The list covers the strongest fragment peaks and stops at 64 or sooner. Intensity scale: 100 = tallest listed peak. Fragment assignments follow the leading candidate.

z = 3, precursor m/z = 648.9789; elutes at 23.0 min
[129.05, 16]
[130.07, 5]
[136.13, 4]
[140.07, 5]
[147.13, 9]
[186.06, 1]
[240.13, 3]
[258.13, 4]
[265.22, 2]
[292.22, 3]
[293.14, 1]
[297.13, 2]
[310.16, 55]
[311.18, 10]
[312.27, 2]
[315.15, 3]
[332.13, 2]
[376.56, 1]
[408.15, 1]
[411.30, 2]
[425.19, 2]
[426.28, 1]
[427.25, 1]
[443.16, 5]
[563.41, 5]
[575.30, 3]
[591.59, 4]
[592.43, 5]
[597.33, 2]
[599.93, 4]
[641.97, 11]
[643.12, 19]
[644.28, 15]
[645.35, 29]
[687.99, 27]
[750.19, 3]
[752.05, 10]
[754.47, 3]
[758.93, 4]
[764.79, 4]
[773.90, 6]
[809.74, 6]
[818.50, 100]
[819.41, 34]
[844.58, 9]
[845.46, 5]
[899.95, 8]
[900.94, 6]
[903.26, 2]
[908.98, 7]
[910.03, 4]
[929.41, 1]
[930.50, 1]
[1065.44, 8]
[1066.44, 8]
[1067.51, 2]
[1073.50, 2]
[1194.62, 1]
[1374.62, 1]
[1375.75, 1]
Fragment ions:
147.13,y1
310.16,y2
1073.50,y10
1374.62,y13
687.99,y13^2
844.58,y16^2
563.41,y16^3
908.98,y17^2
129.05,b2
258.13,b3
315.15,b4
443.16,b5
929.41,b10
575.30,b12^2
818.50,b17^2
240.13,b3-H2O
297.13,b4-H2O
752.05,y14^2 or b16-H2O^2
643.12,p-H2O^3
136.13,imm Y
First choice: GAEGQKPGFGYGGRASDYK
Match confidence: confident, 99%
Mods: none | Chemical formula: C85H125N25O28 | Calculated monoisotopic mass: 1943.9126 Da | Error: +1.2 ppm | Bond coverage: 10 of 18 | Cleavage: one end was not made by the enzyme | Stretches of unproven order: G1-A2, P7-F9, Y11-G12, G13-D17

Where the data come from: Sample from Mus musculus. Experimental condition: strain: Swiss; material: brain synaptic membrane fraction; time: postnatal day 15. Proteolytic enzyme: trypsin. Instrument and fragmentation method: Orbitrap Fusion, HCD. Fragments were measured at unit resolution, so match them within 0.5 m/z.